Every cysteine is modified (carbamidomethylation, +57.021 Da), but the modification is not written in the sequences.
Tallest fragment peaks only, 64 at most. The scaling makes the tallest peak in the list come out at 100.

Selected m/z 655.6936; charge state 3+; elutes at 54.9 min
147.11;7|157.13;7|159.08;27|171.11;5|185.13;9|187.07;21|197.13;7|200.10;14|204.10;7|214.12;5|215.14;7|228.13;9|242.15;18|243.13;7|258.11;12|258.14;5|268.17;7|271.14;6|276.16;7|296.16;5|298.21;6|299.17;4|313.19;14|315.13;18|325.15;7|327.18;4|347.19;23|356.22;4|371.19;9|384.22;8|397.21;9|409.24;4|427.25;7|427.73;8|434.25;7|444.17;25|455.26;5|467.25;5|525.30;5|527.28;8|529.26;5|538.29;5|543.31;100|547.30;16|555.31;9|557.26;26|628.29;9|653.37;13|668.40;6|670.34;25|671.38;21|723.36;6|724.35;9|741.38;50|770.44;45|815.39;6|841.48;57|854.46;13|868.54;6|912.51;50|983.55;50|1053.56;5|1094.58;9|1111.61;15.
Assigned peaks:
ion	m/z
y1	147.11
internal LA-CO	157.13
a2	159.08
internal AV	171.11
internal LA	185.13
b2	187.07
internal PV	197.13
internal AQ	200.10
internal AAA	214.12
internal EL-CO	215.14
internal VQ	228.13
internal IQ	242.15
internal EL	243.13
internal QE	258.11
y2-H2O	258.14
internal PVA	268.17
internal QAA	271.14
y2	276.16
internal LLA	298.21
internal AVQ	299.17
internal AIQ	313.19
b3	315.13
y6-H2O++	327.18
y3	347.19
internal ELL	356.22
internal QEL	371.19
internal AIQA	384.22
internal PVAE	397.21
internal ELLA	427.25
b4	444.17
y5-H2O	525.30
a5	529.26
y5	543.31
y11-H2O++	547.30
b5	557.26
y6-H2O	653.37
b6	670.34
y6	671.38
b7-H2O	723.36
b7-NH3	724.35
b7	741.38
y7	770.44
y8	841.48
b8	854.46
y9	912.51
y10	983.55
b10	1053.56
y11-NH3	1094.58
y11	1111.61
Interpretation: DAQELLAIQAAAVQPVAEK
P(correct): 0.99
Molecular formula: C86H145N23O29; Monoisotopic mass: 1964.0579 Da; Matched intensity: 90%; Bond coverage: 16 of 18; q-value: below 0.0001; Precursor neutral mass: 1964.059 Da

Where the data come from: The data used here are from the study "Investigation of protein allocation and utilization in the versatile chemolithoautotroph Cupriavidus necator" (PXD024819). organism=Cupriavidus necator H16. The sample: strain: H16 (DSM 428); genome: GCA_000009285.2; material: whole cells; setting: chemostat steady state; medium: minimal medium, ammonium limitation (fructose carbon source); dilution rate: 0.20 per hour. Enzyme used for proteolysis: trypsin. Fragment spectra were generated by HCD and measured on Q Exactive HF.